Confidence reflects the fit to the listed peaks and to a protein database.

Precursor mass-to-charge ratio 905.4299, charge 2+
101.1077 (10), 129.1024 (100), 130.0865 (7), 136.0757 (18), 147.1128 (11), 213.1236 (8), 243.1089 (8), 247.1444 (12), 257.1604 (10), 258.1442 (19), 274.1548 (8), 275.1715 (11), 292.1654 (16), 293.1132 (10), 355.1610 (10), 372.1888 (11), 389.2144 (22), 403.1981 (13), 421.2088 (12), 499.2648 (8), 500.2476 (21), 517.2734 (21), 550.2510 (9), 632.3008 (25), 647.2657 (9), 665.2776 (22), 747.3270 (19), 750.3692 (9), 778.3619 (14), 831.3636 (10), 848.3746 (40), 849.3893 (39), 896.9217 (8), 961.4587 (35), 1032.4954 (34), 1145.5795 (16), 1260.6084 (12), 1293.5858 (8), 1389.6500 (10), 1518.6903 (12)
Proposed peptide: KYEEDLALTDDQNQK
Confidence in the match: near certain, 99%
Modifications: none; Monoisotopic mass: 1808.8428 Da; Mass error: +1.3 ppm; Intensity explained: 89%; Backbone bonds with an ion: 13 of 14; Order not shown by the fragments: K1-Y2
Ions assigned: 101.1077 -> a1, 129.1024 -> y1-H2O, 130.0865 -> y1-NH3, 136.0757 -> Y immonium, 147.1128 -> y1, 243.1089 -> int. QN, 257.1604 -> y2-H2O, 258.1442 -> y2-NH3, 274.1548 -> b2-H2O, 275.1715 -> y2, 292.1654 -> b2, 293.1132 -> int. YE, 372.1888 -> y3-NH3, 389.2144 -> y3, 403.1981 -> b3-H2O, 421.2088 -> b3, 499.2648 -> y4-H2O, 500.2476 -> y4-NH3, 517.2734 -> y4, 550.2510 -> b4, 632.3008 -> y5, 647.2657 -> b5-H2O, 665.2776 -> b5, 747.3270 -> y6, 750.3692 -> a6, 778.3619 -> b6, 848.3746 -> y7, 896.9217 -> p-NH3^2, 961.4587 -> y8, 1032.4954 -> y9, 1145.5795 -> y10, 1260.6084 -> y11, 1293.5858 -> b11, 1389.6500 -> y12, 1518.6903 -> y13

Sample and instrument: The sample is from Drosophila melanogaster. Conditions of this sample: strain: w1118; material: ovary; genotype: wild type (control); time: 3-5 days old; treatment: Nxf3 immunoprecipitation; extract: anti-Nxf3 immunoprecipitate, on-bead trypsin digest. Digestion: trypsin. Mass spectrometer: Q Exactive HF. Fragmentation method: HCD.